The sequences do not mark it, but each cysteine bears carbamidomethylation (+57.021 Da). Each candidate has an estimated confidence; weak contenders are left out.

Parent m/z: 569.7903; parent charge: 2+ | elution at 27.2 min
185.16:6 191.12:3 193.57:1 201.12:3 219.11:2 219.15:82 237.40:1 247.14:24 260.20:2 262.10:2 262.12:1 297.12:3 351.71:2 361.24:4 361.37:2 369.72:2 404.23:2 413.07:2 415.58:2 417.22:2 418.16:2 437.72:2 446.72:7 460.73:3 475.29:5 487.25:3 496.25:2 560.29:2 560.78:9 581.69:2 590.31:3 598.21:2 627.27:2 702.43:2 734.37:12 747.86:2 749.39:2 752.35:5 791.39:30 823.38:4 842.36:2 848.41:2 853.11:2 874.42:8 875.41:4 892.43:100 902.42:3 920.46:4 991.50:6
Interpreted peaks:
ion	m/z
y2 +LK	260.20
y3 +T	361.24
y4 +N	475.29
y5 +D	590.31
y7 +GS	734.37
y8 +G	791.39
y9 +T	892.43
y9++	446.72
y10 +V	991.50
y10++	496.25
b2 +FV	247.14
y9-H2O	874.42
y9-NH3	875.41
y9-H2O++	437.72
y10-H2O++	487.25
a2	219.15
parent-H2O++	560.78
int VT	201.12
int SDNT	418.16
Peptide candidates: {"FVTGGSDNTLK": "almost certain, 99%"}
Modifications: none | Share of listed intensity explained: 81% | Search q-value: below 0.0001 | Protein: Protein transport protein SEC13 (SEC13, G0SA60) | Position in protein: 185-195 | Species: Chaetomium thermophilum | Neutral mass: 1137.566 Da | Residues whose order the peaks leave open: G5-S6, L10-K11

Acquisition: The sample analysed here came from Thermochaetoides thermophila. The sample: material: purified mitochondrial complex I. The digestion used trypsin. Instrument: Orbitrap Fusion Lumos (fragmentation by HCD).